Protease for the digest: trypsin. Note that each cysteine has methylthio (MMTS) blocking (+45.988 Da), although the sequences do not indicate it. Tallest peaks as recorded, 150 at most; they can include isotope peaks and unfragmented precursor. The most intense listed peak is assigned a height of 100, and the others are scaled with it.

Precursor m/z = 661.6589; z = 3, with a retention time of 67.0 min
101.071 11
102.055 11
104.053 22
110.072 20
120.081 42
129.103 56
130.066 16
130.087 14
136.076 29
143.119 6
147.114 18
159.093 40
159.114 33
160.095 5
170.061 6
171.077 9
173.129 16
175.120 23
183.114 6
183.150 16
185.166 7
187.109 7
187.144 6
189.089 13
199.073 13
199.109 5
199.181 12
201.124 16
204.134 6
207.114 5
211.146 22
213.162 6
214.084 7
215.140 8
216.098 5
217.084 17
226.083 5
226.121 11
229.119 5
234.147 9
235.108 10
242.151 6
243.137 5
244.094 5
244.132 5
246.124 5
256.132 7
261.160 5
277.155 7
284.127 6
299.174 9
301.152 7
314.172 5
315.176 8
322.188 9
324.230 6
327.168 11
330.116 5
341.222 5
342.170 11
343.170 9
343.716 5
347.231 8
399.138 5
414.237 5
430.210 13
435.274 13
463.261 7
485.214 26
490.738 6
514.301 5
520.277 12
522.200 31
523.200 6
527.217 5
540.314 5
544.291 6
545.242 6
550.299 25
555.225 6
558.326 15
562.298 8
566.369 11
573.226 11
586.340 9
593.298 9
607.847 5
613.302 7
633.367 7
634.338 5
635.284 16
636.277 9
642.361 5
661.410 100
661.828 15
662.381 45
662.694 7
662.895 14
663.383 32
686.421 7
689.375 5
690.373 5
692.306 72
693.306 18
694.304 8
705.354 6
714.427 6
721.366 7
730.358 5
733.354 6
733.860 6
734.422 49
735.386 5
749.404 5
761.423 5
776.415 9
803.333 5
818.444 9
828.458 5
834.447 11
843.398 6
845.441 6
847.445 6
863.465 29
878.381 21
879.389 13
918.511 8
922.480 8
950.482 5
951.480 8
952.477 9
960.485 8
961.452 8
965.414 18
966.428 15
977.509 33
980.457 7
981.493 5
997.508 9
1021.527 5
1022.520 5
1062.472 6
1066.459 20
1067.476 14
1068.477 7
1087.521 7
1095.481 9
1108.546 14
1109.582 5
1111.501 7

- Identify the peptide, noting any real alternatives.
  ESQVSKESMNEALDIFR
Posterior probability: 90%

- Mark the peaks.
  175.12 y1 +R, 322.19 y2 +F, 435.27 y3 +I, 550.30 y4 +D, 734.42 y6 +AL, 863.47 y7 +E, 977.51 y8 +N, 1108.55 y9 +M, 217.08 b2 +ES, 960.49 y8-NH3, 199.07 b2-H2O, 102.06 a1, 189.09 a2, 314.17 int EAL, 101.07 immonium Q, 104.05 immonium M, 120.08 immonium F